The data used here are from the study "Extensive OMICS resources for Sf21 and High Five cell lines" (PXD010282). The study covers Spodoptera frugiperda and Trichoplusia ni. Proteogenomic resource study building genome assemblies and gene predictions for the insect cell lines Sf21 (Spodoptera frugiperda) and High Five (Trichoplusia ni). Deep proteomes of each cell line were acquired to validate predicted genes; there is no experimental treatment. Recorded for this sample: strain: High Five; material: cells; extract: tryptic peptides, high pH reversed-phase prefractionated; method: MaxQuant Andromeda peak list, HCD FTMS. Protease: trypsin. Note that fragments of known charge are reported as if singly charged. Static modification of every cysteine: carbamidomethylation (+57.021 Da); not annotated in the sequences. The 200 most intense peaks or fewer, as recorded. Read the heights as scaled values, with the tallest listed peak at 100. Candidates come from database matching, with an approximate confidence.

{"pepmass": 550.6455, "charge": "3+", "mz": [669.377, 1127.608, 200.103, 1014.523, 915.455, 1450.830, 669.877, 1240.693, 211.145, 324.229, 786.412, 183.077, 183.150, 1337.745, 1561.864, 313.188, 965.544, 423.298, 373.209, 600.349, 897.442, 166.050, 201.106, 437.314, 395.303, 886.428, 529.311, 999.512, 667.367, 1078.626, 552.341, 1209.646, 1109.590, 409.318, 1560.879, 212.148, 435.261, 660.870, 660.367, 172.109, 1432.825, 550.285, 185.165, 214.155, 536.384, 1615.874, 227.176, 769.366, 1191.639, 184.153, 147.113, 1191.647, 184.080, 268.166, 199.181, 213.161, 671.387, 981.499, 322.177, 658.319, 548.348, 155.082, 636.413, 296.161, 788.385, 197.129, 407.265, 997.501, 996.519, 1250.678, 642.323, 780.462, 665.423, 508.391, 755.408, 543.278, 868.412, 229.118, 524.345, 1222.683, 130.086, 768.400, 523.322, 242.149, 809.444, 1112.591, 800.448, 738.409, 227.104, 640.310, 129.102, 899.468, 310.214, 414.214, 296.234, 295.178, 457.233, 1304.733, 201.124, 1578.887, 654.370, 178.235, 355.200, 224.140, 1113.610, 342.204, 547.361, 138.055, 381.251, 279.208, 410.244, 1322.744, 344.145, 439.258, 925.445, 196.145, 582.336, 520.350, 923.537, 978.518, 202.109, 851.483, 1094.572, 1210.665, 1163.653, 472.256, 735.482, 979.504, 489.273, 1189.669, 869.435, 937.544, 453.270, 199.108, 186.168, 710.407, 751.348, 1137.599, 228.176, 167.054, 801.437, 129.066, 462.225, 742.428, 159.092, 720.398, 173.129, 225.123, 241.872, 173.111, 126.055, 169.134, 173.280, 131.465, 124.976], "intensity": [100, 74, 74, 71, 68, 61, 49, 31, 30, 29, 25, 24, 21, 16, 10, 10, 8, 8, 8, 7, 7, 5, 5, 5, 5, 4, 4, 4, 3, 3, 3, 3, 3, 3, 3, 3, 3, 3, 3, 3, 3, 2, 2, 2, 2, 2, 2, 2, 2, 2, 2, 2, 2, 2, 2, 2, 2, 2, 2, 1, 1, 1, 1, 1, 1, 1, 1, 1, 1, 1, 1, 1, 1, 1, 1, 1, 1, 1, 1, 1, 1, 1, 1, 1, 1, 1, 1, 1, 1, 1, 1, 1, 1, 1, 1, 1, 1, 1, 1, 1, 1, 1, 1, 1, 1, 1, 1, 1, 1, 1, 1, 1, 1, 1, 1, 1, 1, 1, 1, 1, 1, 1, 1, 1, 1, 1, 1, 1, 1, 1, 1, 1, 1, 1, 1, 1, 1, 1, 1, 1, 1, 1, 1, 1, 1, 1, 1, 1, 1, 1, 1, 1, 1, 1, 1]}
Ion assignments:
147.113,y1
373.209,y3
529.311,y4
600.349,y5
671.387,y6
786.412,y7
915.455,y8
1014.523,y9
1127.608,y10
1240.693,y11
1337.745,y12
669.377,y12^2
1450.830,y13
1578.887,y14
200.103,b2
313.188,b3
410.244,b4
523.322,b5
636.413,b6
735.482,b7
129.102,y1-H2O
130.086,y1-NH3
355.200,y3-H2O
582.336,y5-H2O
768.400,y7-H2O
897.442,y8-H2O
996.519,y9-H2O
997.501,y9-NH3
1109.590,y10-H2O
1222.683,y11-H2O
660.367,y12-H2O^2
1432.825,y13-H2O
1560.879,y14-H2O
1561.864,y14-NH3
183.077,b2-NH3
295.178,b3-H2O
296.161,b3-NH3
172.109,a2
183.150,internal-LP-CO
185.165,internal-LV-CO
199.108,internal-PE-CO
199.181,internal-LL-CO
201.124,internal-VE-CO
211.145,internal-LP
213.161,internal-LV
214.155,internal-QL-CO
227.104,internal-PE
227.176,internal-LL
229.118,internal-VE
242.149,internal-QL
324.229,internal-LPL
342.204,internal-LVE
344.145,internal-VED
423.298,internal-PLLV
437.314,internal-LPLL
457.233,internal-LVED
552.341,internal-PLLVE
667.367,internal-PLLVED
173.111,a2 iso1
184.080,b2-NH3 iso1
184.153,internal-LP-CO iso1
186.168,internal-LV-CO iso1
201.106,b2 iso1
202.109,b2 iso2
212.148,internal-LP iso1
660.870,y12-H2O^2 iso1
669.877,y12^2 iso1
First choice: AQLPLLVEDAARPEK
Conf.: 0.99
Error: -0.1 ppm; Residues the ladder does not order: P13-E14